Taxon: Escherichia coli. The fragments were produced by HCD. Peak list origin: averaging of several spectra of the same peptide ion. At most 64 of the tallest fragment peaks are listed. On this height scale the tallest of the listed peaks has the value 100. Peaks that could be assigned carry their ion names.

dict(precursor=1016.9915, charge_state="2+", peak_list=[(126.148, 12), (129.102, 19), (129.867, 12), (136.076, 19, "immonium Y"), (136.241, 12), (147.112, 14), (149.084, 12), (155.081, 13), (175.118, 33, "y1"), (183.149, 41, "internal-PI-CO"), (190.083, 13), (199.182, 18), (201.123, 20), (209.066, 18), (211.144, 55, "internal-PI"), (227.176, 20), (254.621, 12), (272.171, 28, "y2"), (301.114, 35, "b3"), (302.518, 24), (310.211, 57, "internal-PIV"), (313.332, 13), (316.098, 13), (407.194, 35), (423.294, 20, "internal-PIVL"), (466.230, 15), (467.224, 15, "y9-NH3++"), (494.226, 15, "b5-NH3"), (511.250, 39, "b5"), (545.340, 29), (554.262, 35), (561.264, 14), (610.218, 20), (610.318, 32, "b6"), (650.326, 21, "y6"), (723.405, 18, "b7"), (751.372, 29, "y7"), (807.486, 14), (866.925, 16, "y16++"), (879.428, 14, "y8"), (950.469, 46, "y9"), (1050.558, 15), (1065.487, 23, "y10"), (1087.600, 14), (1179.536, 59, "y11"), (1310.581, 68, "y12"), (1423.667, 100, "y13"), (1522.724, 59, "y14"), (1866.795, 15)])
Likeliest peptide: N[+0.9840]GQPIVLMNDAQTTGGYPR
P(correct): 99%
Could also be: -
PTMs: deamidation on N1 | Molecular formula: C86H137N25O30S | Calculated monoisotopic mass: 2031.9684 Da | Share of listed intensity explained: 65% | Bonds covered: 12 of 18 | From protein: 5-oxoprolinase subunit C (pxpC, P75745) | Location: 239-257